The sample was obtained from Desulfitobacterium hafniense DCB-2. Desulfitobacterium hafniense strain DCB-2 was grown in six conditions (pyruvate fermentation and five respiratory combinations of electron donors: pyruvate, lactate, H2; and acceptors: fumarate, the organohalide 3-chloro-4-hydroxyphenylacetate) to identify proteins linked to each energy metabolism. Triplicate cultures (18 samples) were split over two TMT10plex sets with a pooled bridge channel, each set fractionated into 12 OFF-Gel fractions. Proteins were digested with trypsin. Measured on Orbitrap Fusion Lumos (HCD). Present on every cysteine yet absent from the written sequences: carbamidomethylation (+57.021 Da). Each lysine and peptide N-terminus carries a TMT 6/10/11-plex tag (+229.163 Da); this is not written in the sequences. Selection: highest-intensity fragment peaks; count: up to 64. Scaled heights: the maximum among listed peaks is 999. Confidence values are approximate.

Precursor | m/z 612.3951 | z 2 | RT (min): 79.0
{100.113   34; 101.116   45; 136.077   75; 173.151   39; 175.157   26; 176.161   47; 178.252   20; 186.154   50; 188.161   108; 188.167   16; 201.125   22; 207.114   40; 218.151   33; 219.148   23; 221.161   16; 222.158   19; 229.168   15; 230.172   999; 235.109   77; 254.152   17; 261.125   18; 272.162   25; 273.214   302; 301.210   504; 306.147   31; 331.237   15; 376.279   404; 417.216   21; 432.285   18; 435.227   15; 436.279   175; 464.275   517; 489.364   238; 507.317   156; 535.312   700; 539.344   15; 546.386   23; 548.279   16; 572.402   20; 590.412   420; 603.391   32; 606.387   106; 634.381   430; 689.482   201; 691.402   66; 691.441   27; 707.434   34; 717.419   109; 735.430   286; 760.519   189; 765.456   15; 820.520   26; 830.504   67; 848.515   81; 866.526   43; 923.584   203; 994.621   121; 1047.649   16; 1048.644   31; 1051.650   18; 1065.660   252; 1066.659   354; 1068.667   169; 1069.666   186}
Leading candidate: AYAVTLK
How sure: 0.99
Other candidates: none in contention
Precursor mass error: +5.3 ppm
Matched intensity: 77%
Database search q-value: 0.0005
Observed mass: 1222.776 Da
Stretches of unproven order: none
Ions assigned: 136.077 imm. Y, 201.125 internal VT, 207.114 internal YA-CO, 230.172 whole tag, 235.109 internal YA, 254.152 internal AVT-H2O, 272.162 internal AVT, 273.214 a1, 301.210 b1, 376.279 y1, 435.227 internal YAVT, 436.279 a2, 464.275 b2, 489.364 y2, 507.317 a3, 535.312 b3, 572.402 y3-H2O, 590.412 y3, 603.391 parent-H2O++, 606.387 a4, 634.381 b4, 689.482 y4, 707.434 a5, 717.419 b5-H2O, 735.430 b5, 760.519 y5, 820.520 a6, 830.504 b6-H2O, 848.515 b6, 923.584 y6